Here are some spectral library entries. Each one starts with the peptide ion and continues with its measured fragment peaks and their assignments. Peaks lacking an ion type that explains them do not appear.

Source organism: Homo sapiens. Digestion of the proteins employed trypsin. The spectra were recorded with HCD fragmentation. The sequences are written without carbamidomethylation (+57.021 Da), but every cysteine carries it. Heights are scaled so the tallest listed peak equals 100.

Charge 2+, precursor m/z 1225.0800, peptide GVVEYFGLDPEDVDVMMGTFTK
102.056	13	immonium E
104.053	11	immonium M
120.081	57	immonium F
129.103	36	a2
136.076	44	immonium Y
157.097	25	b2
201.124	13	int VE-CO
227.104	13	int PE
229.118	46	int VE
248.162	15	y2
256.166	44	b3
283.144	12	int YF-CO
286.139	15	int GLD
311.139	14	int YF
342.130	19	int DPE
357.214	11	a4
368.160	13	int YFG
385.209	42	b4
392.181	19	int VEY
395.231	13	y3
433.209	25	int FGLD
520.280	15	a5
548.275	25	b5
553.299	31	y5
556.225	24	int PEDVD
684.338	37	y6
695.338	12	b6
735.336	12	y13^2
752.358	12	b7
815.379	44	y7
914.450	20	y8
980.473	10	b9
1029.489	21	y9
1128.551	15	y10
1243.563	10	y11
1451.645	10	y13-H2O
1469.666	100	y13
1584.691	33	y14
1754.796	25	y16
Probability correct: 90%

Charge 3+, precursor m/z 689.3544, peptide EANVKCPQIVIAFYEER
101.071	24	immonium Q
102.055	27	a1
120.081	43	immonium F
136.076	38	immonium Y
157.134	11	int IA-CO
173.092	17	a2
175.119	23	y1
183.077	15	b2-H2O
185.129	16	int IA
185.165	52	int IV-CO
201.087	14	b2
213.160	24	int IV
226.119	16	int PQ
297.120	13	b3-H2O
304.162	17	y2
315.130	12	b3
396.189	17	b4-H2O
455.216	18	b8-H2O^2
464.223	37	b8^2
514.244	19	int KCPQ
520.764	31	b9^2
570.297	14	b10^2
596.268	28	y4
684.314	15	b6-H2O
743.337	64	y5
814.373	86	y6
909.429	12	b8-H2O
927.454	100	y7
1022.516	11	b9-H2O
1026.526	42	y8
1040.523	14	b9
Probability correct: 99%

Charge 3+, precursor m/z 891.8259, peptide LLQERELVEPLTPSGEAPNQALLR
102.056	5	immonium E
157.098	9	int PS-CO
175.119	16	y1
183.150	18	int PL-CO
185.093	13	int PS
199.181	13	a2
211.145	24	int PL
215.139	6	int LT
227.103	5	int EP
227.176	7	b2
242.114	5	int PSG
288.203	6	y2
294.182	12	int PLT-H2O
312.193	33	int PLT
343.161	5	int TPSG
371.156	17	int PSGE
401.289	5	y3
406.245	9	y7^2
441.761	8	b7^2
442.193	15	int PSGEA
472.327	5	y4
555.813	6	b9^2
604.340	14	b10^2
618.327	4	y12-NH3^2
626.834	69	y12^2
668.359	6	y13-H2O^2
677.362	20	y13^2
711.406	10	b12^2
773.424	7	y15-H2O^2
782.432	10	y15^2
811.480	69	y7
886.153	7	prec-NH3^3
981.576	30	b8
1011.562	9	y9
1068.582	21	y10
1082.628	9	a9
1110.618	84	b9
1155.613	19	y11
1252.666	100	y12
1320.758	17	b11
1353.707	10	y13
1393.810	9	a12
1403.790	12	b12-H2O
1421.804	30	b12
Probability correct: 99%